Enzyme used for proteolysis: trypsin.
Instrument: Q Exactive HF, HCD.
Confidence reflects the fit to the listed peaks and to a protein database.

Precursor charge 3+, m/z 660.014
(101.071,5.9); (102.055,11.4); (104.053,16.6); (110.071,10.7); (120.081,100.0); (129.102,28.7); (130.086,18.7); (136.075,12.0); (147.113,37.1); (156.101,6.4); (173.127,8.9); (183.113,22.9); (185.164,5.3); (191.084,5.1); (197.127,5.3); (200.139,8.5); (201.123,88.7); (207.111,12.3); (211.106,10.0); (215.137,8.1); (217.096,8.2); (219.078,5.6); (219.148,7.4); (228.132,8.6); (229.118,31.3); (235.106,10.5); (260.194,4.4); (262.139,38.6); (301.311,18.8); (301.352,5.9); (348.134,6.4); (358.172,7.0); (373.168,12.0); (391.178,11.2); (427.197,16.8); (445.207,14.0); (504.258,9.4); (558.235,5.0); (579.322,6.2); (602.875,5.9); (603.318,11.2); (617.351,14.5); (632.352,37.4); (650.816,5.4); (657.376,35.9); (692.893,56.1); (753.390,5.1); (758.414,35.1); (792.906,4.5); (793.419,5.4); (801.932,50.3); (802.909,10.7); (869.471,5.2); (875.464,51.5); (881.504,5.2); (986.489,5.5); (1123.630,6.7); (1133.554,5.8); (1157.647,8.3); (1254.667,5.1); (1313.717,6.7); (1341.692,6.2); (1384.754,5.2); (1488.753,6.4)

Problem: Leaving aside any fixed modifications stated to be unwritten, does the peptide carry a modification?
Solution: Nope.

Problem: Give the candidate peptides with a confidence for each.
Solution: {"EVFSMAGVVVRADILEDK": "secure"}

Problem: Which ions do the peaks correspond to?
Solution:
a1	102.055
imm(M)	104.053
imm(F)	120.081
y1-H2O	129.102
y1-NH3	130.086
y1	147.113
internal SM-CO	191.084
a2	201.123
internal FS-CO	207.111
b2-H2O	211.106
internal FS-H2O	217.096
internal SM	219.078
internal AGV	228.132
b2	229.118
internal FS	235.106
y2	262.139
b3-H2O	358.172
y3-H2O	373.168
y3	391.178
b4-H2O	445.207
y4	504.258
y10++	579.322
y5	617.351
y12++	657.376
y13++	692.893
y14++	758.414
y15-NH3++	793.419
y15++	801.932
y16++	875.464
y10	1157.647
y12	1313.717
y13	1384.754

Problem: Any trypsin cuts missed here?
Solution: The peptide has 1, after R11.

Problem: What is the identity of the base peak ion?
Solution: That peak, m/z 120.081, is imm(F): the immonium ion of phenylalanine.